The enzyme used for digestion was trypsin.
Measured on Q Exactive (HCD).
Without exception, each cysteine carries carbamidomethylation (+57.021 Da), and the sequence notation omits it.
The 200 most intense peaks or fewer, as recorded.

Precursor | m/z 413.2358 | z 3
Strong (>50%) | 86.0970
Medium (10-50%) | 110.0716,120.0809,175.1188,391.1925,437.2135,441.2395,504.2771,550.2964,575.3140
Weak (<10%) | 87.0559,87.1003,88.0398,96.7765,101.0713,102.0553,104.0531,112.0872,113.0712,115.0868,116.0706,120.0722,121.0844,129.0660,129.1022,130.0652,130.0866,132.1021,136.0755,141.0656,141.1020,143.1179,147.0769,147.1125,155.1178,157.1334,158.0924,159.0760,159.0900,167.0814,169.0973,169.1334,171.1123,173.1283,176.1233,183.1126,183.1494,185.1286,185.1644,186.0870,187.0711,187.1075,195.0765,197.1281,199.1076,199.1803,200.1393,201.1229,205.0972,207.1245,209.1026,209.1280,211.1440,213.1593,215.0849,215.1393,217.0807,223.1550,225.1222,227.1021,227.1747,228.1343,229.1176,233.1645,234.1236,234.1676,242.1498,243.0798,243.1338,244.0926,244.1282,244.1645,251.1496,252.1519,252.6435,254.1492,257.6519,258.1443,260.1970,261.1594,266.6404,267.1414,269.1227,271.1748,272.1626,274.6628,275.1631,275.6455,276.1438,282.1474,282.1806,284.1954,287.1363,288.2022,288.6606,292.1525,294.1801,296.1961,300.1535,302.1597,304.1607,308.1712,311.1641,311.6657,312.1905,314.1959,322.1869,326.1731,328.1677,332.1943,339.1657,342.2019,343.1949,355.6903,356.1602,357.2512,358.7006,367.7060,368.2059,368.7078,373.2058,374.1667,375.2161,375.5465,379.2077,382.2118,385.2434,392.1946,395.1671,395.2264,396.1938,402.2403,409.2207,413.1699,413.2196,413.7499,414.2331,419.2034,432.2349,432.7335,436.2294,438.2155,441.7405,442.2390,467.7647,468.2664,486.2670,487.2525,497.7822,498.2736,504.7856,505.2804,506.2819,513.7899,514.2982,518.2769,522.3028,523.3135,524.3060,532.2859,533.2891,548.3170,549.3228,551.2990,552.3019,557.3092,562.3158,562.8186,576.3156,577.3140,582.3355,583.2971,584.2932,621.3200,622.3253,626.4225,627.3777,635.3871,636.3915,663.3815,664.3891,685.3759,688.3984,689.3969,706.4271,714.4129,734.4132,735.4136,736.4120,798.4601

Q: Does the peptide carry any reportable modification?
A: No.

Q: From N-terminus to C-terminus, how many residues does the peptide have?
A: Peptide length = 11 residues.

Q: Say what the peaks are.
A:
immonium L/I 86.0970
immonium L/I iso1 87.1003
immonium E 102.0553
immonium H 110.0716
immonium R-NH3 112.0872
LG-CO internal 143.1179
LA-CO internal 157.1334
y1-NH3+ 158.0924
GE-CO internal 159.0760
LG internal 171.1123
LS-CO internal 173.1283
y1+ 175.1188
y1+ iso1 176.1233
LS-H2O internal 183.1126
LA internal 185.1286
GE internal 187.0711
LL-CO internal 199.1803
LS internal 201.1229
EL-CO internal 215.1393
SE internal 217.0807
a2+ 223.1550
EL-H2O internal 225.1222
LL internal 227.1747
EL internal 243.1338
y4-NH3++ 244.1282
b2+ 251.1496
b2+ iso1 252.1519
y4++ 252.6435
y2-NH3+ 287.1363
LGE internal 300.1535
y2+ 304.1607
b3+ 308.1712
b6++ 332.1943
y3-NH3+ 374.1667
LALS internal 385.2434
y3+ 391.1925
y3+ iso1 392.1946
a4+ 409.2207
b4-H2O+ 419.2034
b4+ 437.2135
b4+ iso1 438.2155
y4-H2O+ 486.2670
y4-NH3+ 487.2525
y4+ 504.2771
y4+ iso1 505.2804
y4+ iso2 506.2819
a5+ 522.3028
b10++ 532.2859
b5+ 550.2964
b5+ iso1 551.2990
b5+ iso2 552.3019
y5+ 575.3140
y5+ iso1 576.3156
y5+ iso2 577.3140
a6+ 635.3871
a6+ iso1 636.3915
b6+ 663.3815
b6+ iso1 664.3891
y6+ 688.3984
y6+ iso1 689.3969
a7+ 706.4271
b7+ 734.4132
b7+ iso1 735.4136
b7+ iso2 736.4120

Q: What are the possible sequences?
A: HLGELLALSER
Estimated confidence: 99%

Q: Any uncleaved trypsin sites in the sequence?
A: No missed sites.